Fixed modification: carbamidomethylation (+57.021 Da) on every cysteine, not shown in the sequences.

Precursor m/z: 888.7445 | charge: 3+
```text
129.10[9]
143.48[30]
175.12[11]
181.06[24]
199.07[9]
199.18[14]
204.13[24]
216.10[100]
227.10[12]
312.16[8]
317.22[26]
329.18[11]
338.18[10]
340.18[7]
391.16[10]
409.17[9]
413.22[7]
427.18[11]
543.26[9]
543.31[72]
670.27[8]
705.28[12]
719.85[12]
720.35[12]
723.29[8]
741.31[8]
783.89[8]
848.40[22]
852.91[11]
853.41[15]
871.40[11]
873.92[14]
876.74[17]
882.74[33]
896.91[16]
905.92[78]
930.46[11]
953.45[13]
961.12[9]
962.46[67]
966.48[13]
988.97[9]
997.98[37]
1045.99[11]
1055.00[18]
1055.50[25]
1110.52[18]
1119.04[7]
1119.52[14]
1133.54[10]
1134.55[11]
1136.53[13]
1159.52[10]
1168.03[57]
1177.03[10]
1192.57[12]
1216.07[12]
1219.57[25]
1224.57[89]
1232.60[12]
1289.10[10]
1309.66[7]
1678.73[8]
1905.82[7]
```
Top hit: SQ[Ammonia-loss]LDENAIDEQESYRNM[Oxidation]VPEIGK
P(correct): 45%
Next best: -
Precursor neutral mass: 2663.212 Da
Explained peaks:
y21-H2O++: 1224.57
y15++: 905.92
y5: 543.31
y16++: 962.46
y20-H2O++: 1168.03
y17++: 997.98
precursor-H2O+++: 882.74
y3: 317.22
y18++ isotope: 1055.50
b2-H2O: 181.06
y2: 204.13
y14++: 848.40
y18++: 1055.00
y19-H2O++: 1110.52
y15-H2O++: 896.91
y15-CH4SO++: 873.92
y19++: 1119.52
y16-H2O++: 953.45
y12++ isotope: 720.35
internal-PE: 227.10
y12++: 719.85
b4: 427.18
y16-CH4SO++: 930.46
y18-H2O++: 1045.99
y20++: 1177.03
y22++: 1289.10
y17-H2O++: 988.97
y1-H2O: 129.10
b2: 199.07
b4-H2O: 409.17
y13++: 783.89
b3: 312.16
b7-H2O: 723.29
b7: 741.31
b6: 670.27
internal-PEI: 340.18
y11: 1309.66

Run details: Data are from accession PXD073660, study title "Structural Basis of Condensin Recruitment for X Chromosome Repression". The sample material stems from Caenorhabditis elegans. The sample: treatment: BS3 cross-linking; dose: 0.5 mM BS3; extract: in-gel trypsin digest of cross-linked bands. Proteins were subjected to digestion with trypsin. Acquisition was done on Orbitrap Ascend.